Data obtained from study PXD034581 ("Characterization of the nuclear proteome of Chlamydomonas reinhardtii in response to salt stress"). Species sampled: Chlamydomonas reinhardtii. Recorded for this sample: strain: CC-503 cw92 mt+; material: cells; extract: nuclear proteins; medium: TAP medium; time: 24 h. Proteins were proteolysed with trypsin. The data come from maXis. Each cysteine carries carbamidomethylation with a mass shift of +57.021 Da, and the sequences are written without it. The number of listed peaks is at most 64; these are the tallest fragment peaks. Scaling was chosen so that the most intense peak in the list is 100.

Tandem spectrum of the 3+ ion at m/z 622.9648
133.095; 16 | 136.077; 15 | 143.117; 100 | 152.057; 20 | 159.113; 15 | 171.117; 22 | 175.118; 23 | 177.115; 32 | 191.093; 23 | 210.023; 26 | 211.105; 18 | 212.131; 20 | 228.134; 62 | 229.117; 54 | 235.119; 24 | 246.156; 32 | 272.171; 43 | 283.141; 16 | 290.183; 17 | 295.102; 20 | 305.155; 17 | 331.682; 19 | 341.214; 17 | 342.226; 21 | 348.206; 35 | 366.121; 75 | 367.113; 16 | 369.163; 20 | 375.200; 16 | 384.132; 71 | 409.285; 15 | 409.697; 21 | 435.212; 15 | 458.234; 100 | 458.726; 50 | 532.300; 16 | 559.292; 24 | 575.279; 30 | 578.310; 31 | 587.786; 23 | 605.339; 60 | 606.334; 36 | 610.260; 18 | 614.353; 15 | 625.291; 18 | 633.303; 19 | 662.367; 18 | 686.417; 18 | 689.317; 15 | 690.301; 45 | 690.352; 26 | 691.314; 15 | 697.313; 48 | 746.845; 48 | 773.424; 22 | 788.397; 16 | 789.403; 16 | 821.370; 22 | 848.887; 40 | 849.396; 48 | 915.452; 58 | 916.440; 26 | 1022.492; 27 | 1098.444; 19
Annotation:
  175.118 y1 +R
  246.156 y2 +A
  575.279 y5 +AEE
  690.301 y6 +D
  409.697 y7 2+ +K
  915.452 y8 +P
  458.234 y8 2+
  697.313 y12 2+
  848.887 y15 2+ +GFV
  228.134 b3 +GLG
  375.200 b4 +F
  746.845 b14 2+
  143.117 a2
  849.396 y15 2+ isotope
Likeliest peptide: GLGFVEFSDPKDAEEAR [firm]
Mods: none | Calculated mass: 1865.8796 Da | Error: -3.7 ppm | Matched intensity: 35% | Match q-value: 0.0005 | Organism: Chlamydomonas reinhardtii | Observed mass: 1865.873 Da | Residues whose order the peaks leave open: G1-L2, E6-D9, A13-E14